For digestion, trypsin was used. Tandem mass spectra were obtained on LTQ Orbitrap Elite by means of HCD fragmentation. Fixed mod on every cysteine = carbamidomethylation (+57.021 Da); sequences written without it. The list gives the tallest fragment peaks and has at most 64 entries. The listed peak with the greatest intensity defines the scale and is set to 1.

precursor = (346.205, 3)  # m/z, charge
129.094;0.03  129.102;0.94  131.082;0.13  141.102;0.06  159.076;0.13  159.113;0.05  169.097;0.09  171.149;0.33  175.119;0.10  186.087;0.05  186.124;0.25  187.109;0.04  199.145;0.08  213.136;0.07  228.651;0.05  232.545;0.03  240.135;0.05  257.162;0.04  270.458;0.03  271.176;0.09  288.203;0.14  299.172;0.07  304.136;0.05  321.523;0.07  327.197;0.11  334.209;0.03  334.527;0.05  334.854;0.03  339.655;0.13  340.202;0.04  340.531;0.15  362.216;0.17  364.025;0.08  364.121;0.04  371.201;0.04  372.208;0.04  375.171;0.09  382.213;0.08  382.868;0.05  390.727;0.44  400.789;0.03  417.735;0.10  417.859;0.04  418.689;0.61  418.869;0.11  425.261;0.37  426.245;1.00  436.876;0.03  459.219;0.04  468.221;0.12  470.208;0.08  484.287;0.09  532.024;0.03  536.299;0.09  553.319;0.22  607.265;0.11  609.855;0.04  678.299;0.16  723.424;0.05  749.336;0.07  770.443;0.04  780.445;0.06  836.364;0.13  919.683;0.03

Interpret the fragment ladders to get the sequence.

For the precursor at m/z 346.205 in charge state 3+, the neutral mass is 1035.593 Da.

y series, C-terminal residue first, counted from water plus a proton (19.018):
y1 175.119: +156.101 = R
y2 288.203: +113.084 = L/I
y3 425.261: +137.058 = H
y4 553.319: +128.058 = Q
y6 723.424: +170.105 = a gap, perhaps A + V, or G + L/I
y7 780.445: +57.021 = G
From the final y ion to the full peptide (MH+): 256.16 = a gap, perhaps K + Q

Take a proton (1.007) as the start and read the b series from the N-terminus:
b2 186.124: +185.117 = a gap, perhaps G + K
b3 257.162: +71.038 = A
b? 371.201: +114.039 = possibly N, or G + G
b? 484.287: +113.086 = L/I

b 371.201 plus y 723.424 differs from the neutral mass plus two protons by 57.02 = G

Combined: <185.117>AGGLQHLR. These steps give only the mass of each gap. I and L are not distinguished.

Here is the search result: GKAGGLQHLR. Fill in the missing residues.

The gap of 185.117 is GK, calculated 185.116.
The whole peptide comes to 1035.594 Da, against 1035.593 measured.

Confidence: very strong, 99%
Peak annotations: 426.245 y8 2+ | 390.727 y7 2+ | 425.261 y3 | 186.124 b2 | 553.319 y4 | 362.216 y6 2+ | 340.531 precursor-NH3 3+ | 288.203 y2 | 327.197 y9 3+ | 175.119 y1 | 417.735 y8-NH3 2+ | 271.176 y2-NH3 | 484.287 b6 | 169.097 b2-NH3 | 382.213 y7-NH3 2+ | 299.172 GLQ internal | 213.136 y3 2+ | 780.445 y7 | 723.424 y6 | 240.135 b3-NH3 | 186.087 AGG internal | 340.202 precursor-H2O 3+ | 257.162 b3 | 371.201 b5